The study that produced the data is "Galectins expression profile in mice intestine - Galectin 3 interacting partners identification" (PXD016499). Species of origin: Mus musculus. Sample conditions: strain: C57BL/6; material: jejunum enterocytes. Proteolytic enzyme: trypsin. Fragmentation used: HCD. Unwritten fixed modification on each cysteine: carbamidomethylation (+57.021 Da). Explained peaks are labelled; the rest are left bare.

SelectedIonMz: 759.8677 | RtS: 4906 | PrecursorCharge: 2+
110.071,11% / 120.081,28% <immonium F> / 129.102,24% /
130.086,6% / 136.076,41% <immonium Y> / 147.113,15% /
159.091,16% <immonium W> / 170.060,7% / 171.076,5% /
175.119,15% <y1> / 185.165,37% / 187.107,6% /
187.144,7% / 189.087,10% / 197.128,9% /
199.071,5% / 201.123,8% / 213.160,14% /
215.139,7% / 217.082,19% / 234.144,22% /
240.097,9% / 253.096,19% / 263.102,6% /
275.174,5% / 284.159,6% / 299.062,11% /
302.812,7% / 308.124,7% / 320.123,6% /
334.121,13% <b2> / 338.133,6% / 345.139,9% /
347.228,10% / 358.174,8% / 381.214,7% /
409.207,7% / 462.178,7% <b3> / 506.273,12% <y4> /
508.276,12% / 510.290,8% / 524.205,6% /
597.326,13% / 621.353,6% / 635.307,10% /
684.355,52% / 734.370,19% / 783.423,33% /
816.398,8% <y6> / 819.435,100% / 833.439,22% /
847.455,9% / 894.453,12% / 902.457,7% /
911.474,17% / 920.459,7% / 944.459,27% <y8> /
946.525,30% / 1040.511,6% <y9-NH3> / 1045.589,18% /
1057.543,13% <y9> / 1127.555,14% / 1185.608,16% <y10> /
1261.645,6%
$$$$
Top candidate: WM[+15.9949]QLGAFYPFSR
Estimated probability: 90%
Modified residues: oxidation on M2; Chemical formula: C73H99N17O17S; Calculated monoisotopic mass: 1517.7126 Da; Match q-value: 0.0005; Measured neutral mass: 1517.721 Da; Order not fixed by the main ion series: W1-M2, G5-A6, F7-Y8, P9-S11